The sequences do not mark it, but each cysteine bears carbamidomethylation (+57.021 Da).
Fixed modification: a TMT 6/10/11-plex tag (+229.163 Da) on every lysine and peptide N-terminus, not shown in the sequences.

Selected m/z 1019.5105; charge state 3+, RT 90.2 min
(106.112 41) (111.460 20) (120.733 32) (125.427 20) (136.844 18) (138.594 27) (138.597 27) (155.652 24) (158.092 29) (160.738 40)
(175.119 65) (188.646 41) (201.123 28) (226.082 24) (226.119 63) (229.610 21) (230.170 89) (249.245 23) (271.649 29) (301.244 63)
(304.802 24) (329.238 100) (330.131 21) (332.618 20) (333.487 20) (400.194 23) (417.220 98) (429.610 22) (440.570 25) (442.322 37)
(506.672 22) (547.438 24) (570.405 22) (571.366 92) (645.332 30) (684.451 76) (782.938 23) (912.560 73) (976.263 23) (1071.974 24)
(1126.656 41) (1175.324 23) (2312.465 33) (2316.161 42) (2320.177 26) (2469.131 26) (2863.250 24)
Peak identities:
175.119  y1 +R
417.220  y3 +NQ
645.332  y5 +LD
329.238  b1 +V
442.322  b2 +I
571.366  b3 +E
684.451  b4 +L
912.560  b6 +LD
1126.656  b8 +VD
158.092  y1-17
400.194  y3-17
2469.131  y22-17
301.244  a1
201.123  VT internal
226.119  PQ internal
330.131  DVD internal
230.170  cleaved tag
First choice: VIELLDVDPQEEEDDGSVTVLDNQR (prob. 90%)
Modifications: only the fixed ones
Formula: C126[13C]4H211N32[15N]O51
Monoisotopic mass: 3055.5036 Da
Mass error: +2.0 ppm
Bonds covered: 9 of 24
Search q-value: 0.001
Taxon: Drosophila melanogaster
Termini: one end was not made by the enzyme
Order not fixed by the main ion series: L5-D6, V7-D8, P9-V20, L21-D22, N23-Q24

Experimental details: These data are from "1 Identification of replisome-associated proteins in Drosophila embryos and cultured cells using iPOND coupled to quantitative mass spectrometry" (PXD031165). In terms of species, the sample is from Drosophila melanogaster. Recorded for this sample: material: whole embryos; time: 3-5 h after egg laying (post-MZT); extract: iPOND streptavidin pull-down of EdU-labelled nascent chromatin; multiplexed conditions: EdU pulse and thymidine chase replicates. Proteins were proteolysed with trypsin. Fragmentation | HCD.